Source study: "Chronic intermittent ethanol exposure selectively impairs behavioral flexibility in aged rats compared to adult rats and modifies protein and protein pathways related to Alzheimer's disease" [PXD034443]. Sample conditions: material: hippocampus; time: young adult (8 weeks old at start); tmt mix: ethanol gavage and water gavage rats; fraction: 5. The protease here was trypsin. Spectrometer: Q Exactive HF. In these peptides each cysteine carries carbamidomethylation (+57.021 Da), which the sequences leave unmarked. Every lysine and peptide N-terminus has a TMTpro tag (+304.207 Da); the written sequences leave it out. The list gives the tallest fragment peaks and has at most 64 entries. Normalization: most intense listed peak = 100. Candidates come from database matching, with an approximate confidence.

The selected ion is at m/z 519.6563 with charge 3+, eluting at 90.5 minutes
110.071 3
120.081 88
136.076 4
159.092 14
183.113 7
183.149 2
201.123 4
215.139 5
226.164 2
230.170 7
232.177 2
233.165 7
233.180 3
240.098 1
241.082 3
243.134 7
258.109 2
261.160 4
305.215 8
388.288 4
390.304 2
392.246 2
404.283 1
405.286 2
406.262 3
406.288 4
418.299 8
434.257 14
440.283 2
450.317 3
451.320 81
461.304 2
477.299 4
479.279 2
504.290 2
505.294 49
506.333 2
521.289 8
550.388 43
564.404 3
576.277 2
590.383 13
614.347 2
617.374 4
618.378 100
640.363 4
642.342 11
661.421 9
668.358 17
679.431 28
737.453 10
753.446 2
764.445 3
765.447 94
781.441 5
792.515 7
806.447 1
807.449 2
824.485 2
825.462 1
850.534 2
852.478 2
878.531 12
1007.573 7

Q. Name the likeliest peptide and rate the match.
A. EAIFLEVK
Confidence: high

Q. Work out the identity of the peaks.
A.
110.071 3 ?
120.081 88 immonium F
136.076 4 ?
159.092 14 ?
183.113 7 ?
183.149 2 ?
201.123 4 ?
215.139 5 internal-LE-CO
226.164 2 y1^2
230.170 7 ?
232.177 2 ?
233.165 7 internal-IF-CO
233.180 3 ?
240.098 1 ?
241.082 3 ?
243.134 7 internal-LE
258.109 2 ?
261.160 4 internal-IF
305.215 8 cleaved tag
388.288 4 ?
390.304 2 ?
392.246 2 ?
404.283 1 ?
405.286 2 ?
406.262 3 a1
406.288 4 ?
418.299 8 ?
434.257 14 b1
440.283 2 ?
450.317 3 ?
451.320 81 y1
461.304 2 ?
477.299 4 a2
479.279 2 ?
504.290 2 ?
505.294 49 b2
506.333 2 ?
521.289 8 ?
550.388 43 y2
564.404 3 ?
576.277 2 ?
590.383 13 a3
614.347 2 ?
617.374 4 ?
618.378 100 b3
640.363 4 ?
642.342 11 ?
661.421 9 y3-H2O
668.358 17 ?
679.431 28 y3
737.453 10 a4
753.446 2 ?
764.445 3 ?
765.447 94 b4
781.441 5 ?
792.515 7 y4
806.447 1 ?
807.449 2 ?
824.485 2 ?
825.462 1 ?
850.534 2 a5
852.478 2 ?
878.531 12 b5
1007.573 7 b6

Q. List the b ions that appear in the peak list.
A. b1, b2, b3, b4, b5 and b6.

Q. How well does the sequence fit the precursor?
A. Referenced to the computed m/z of 519.6563, the error is 0.0 ppm.

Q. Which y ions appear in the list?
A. y1, y2, y3 and y4.